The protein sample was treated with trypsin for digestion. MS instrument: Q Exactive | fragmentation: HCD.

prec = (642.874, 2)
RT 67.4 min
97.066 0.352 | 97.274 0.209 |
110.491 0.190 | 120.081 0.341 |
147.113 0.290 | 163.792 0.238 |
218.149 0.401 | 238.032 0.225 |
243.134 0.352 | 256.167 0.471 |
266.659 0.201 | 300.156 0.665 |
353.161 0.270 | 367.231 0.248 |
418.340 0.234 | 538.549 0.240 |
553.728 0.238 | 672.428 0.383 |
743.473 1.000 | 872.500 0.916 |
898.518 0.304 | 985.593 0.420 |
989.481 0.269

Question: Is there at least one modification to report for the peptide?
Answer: No, there is none to report.

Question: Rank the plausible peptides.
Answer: ADLLEALDLIAK 99%

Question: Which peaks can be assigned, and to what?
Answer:
147.113: y(1)+
218.149: y(2)+
672.428: y(6)+
743.473: y(7)+
872.500: y(8)+
985.593: y(9)+
300.156: b(3)+
243.134: int(LE)

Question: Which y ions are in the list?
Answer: y1, y2, y6, y7, y8 and y9.

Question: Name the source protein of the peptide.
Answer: GroES-like protein (ANACAC_00863, B0MBD6, Anaerostipes caccae), residues 319 to 330.

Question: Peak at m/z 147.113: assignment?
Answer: m/z 147.113: y(1)+, the last residue (K), charge 1+.